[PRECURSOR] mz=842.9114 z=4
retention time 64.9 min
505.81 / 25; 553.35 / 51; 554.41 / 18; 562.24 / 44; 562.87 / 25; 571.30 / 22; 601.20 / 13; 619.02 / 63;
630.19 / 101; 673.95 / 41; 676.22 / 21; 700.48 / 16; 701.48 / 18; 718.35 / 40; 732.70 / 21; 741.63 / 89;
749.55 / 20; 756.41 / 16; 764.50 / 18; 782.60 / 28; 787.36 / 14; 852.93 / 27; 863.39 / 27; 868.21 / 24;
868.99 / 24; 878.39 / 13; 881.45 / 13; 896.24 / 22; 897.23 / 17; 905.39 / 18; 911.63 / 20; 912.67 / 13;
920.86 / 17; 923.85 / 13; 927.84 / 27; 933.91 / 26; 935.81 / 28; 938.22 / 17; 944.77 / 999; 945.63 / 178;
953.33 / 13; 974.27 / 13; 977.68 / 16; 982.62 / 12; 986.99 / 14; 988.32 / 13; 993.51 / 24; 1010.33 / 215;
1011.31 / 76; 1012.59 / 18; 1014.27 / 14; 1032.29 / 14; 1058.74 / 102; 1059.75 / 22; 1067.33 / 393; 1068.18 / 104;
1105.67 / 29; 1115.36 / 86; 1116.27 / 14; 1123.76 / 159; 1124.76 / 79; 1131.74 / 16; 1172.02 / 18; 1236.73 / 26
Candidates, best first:
- EQQNAFYEILNMPNLNEEQRN(+0.98)GFIQSLK | 0.65
- EQQNAFYEILNMPNLN(+0.98)EEQRNGFIQSLK | 0.10
- EQQNAFYEILNMPN(+0.98)LNEEQRNGFIQSLK | 0.05
- anything else | 0.20
Localization is not certain.
Measured neutral mass: 3367.616 Da
Peak assignments under the best match: 944.77 is y16++, 1067.33 is y18++, 1010.33 is y17++ or b8+, 1123.76 is y19++ or b9+, 630.19 is y16+++, 741.63 is b12++, 553.35 is b5-H2O+, 718.35 is b6+, 782.60 is y13++, 863.39 is b7-H2O+, 1236.73 is b10+, 993.51 is b8-NH3+, 896.24 is y15++, 571.30 is b5+, 554.41 is b5-H2O+ M+1

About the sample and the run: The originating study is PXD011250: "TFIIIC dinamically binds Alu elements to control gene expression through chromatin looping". Taxonomy: Homo sapiens. The sample: extract: chromatin immunoprecipitation, on-bead tryptic digest. The protein sample was treated with trypsin for digestion. The instrument was LTQ Orbitrap Velos, and the fragmentation method was CID. Fragments were measured at unit resolution, so match them within 0.5 m/z.